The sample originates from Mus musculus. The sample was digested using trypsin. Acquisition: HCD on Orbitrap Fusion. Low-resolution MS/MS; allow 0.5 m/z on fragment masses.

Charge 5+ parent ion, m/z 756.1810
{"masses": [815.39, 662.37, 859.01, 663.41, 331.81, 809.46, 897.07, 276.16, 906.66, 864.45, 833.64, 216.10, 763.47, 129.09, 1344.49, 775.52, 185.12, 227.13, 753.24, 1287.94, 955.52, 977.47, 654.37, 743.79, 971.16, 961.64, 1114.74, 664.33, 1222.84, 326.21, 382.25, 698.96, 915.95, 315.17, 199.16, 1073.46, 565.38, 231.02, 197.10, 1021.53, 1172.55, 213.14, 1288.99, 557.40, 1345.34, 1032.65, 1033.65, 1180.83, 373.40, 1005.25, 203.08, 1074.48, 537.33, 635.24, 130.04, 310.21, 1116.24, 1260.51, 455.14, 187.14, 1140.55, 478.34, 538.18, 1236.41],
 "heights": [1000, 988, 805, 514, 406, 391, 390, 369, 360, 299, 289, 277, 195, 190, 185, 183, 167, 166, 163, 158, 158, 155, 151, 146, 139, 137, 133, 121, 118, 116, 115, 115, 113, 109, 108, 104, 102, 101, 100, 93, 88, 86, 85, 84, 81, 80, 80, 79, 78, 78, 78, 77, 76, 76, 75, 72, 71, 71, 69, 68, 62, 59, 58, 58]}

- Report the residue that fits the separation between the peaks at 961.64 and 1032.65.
  Gap: 71.01 | Match: alanine (A) | Residue mass: 71.04

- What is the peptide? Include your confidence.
  SQVIEKFEALDIEKAEHMETNMLILTTPSSDTR
Estimated confidence: 0.99

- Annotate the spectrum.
  m/z 815.39: b_21^3 or b_7-NH3
m/z 662.37: y_6
m/z 859.01: b_22^3
m/z 663.41: y_6+i
m/z 331.81: y_6^2
m/z 276.16: y_2
m/z 864.45: y_8
m/z 216.10: b_2
m/z 763.47: y_7
m/z 1344.49: b_23^2
m/z 775.52: y_14^2
m/z 1287.94: b_22^2
m/z 977.47: y_9
m/z 961.64: b_8
m/z 1114.74: b_19^2
m/z 382.25: y_7^2
m/z 915.95: b_16^2 or y_24^3
m/z 315.17: b_3
m/z 199.16: b_2-NH3
m/z 565.38: y_5
m/z 557.40: b_5
m/z 1032.65: b_9
m/z 478.34: y_4

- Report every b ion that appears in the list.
  b2, b3, b5, b8, b9, b19, b22 and b23.

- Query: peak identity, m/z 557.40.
  m/z 557.40 is assigned as b_5, that is, the first 5 residues (SQVIE), charge 1+.

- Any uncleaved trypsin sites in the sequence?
  2; cleavage was missed after K6 and K14.

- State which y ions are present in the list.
  y2, y4, y5, y6, y7, y8, y9 and y14.